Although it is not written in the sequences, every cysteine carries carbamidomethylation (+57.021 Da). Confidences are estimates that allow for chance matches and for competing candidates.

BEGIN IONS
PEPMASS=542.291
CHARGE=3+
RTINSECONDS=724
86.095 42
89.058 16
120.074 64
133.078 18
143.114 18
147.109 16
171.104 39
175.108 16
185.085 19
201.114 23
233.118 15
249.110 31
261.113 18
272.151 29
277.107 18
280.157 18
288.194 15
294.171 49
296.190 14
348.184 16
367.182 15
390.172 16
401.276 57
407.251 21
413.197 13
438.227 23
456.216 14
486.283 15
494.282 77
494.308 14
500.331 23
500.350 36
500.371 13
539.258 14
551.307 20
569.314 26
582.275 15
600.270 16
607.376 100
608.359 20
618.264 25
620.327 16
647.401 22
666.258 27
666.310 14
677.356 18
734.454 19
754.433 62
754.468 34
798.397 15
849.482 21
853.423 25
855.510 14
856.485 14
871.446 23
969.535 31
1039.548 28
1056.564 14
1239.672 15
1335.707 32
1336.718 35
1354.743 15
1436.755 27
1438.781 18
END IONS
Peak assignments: 86.10 immonium L/I, 438.23 b5-H2O, 607.38 y5, 620.33 y11-NH3 2+, 871.45 b9, 969.54 y8, 1039.55 y9-NH3, 1056.56 y9, 1335.71 y12-H2O, 1336.72 y12-NH3, 1436.76 y13-H2O
Top hit: VATPSLSNTFISLFK - 90%
Modified residues: none
Calculated mass: 1623.8872 Da
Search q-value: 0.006
Measured neutral mass: 1623.851 Da

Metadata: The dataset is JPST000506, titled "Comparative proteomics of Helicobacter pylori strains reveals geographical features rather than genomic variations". The sample: organism: Helicobacter pylori. Protease for the digest: trypsin.